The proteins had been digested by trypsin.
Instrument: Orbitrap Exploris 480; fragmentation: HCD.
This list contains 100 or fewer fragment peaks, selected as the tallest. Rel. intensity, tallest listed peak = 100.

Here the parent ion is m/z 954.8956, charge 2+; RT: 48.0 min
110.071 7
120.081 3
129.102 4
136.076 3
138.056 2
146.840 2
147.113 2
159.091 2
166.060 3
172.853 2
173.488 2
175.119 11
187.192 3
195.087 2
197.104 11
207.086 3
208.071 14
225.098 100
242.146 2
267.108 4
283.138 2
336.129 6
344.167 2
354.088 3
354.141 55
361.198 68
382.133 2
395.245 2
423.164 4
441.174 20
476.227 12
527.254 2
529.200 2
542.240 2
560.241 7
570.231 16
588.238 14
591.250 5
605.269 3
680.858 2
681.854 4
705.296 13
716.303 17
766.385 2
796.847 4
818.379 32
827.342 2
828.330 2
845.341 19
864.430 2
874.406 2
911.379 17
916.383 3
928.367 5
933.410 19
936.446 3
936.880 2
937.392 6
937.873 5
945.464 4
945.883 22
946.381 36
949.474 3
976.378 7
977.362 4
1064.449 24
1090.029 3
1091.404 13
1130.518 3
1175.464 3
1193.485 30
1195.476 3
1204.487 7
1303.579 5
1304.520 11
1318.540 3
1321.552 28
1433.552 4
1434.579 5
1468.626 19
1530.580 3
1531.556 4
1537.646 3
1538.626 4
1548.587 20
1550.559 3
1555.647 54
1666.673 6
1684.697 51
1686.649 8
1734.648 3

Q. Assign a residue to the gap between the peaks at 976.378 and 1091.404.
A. The observed gap, 115.026, agrees with the residue mass of aspartate (D), 115.027.

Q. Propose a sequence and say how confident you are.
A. SHESFQEMDLNDDWR - 99%

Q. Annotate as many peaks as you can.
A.
- 225.10: b2
- 361.20: y2
- 354.14: b3
- 1555.65: y12
- 1684.70: y13
- 946.38: prec-NH3(2+)
- 818.38: y6
- 1193.49: y9
- 1321.55: y10
- 1064.45: y8
- 945.88: prec-H2O(2+)
- 441.17: b4
- 1548.59: b13
- 1468.63: y11
- 845.34: b7
- 933.41: y7
- 716.30: b6
- 911.38: y14(2+)
- 570.23: b5-H2O
- 588.24: b5
- 705.30: y5
- 1091.40: b9
- 476.23: y3
- 1304.52: y10-NH3
- 197.10: a2
- 175.12: y1
- 110.07: immonium H
- 1204.49: b10
- 976.38: b8
- 336.13: b3-H2O
- 1666.67: y13-H2O
- 591.25: y4
- 423.16: b4-H2O
- 1538.63: y12-NH3
- 1531.56: b13-NH3
- 267.11: int(HE)
- 1433.55: b12
- 120.08: immonium F
- 1318.54: b11
- 1175.46: y9-H2O
- 1530.58: b13-H2O
- 207.09: b2-H2O
- 1734.65: b14
- 1537.65: y12-H2O
- 916.38: y7-NH3
- 827.34: b7-H2O
- 828.33: b7-NH3
- 159.09: immonium W
- 344.17: y2-NH3

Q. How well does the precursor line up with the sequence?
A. We calculate m/z 954.8945, so the error is +1.2 ppm.

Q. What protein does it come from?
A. Peptidyl-prolyl cis-trans isomerase FKBP14 (Fkbp14, P59024), residues 140 to 154.

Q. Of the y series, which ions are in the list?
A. y1, y2, y3, y4, y5, y6, y7, y8, y9, y10, y11, y12, y13 and y14.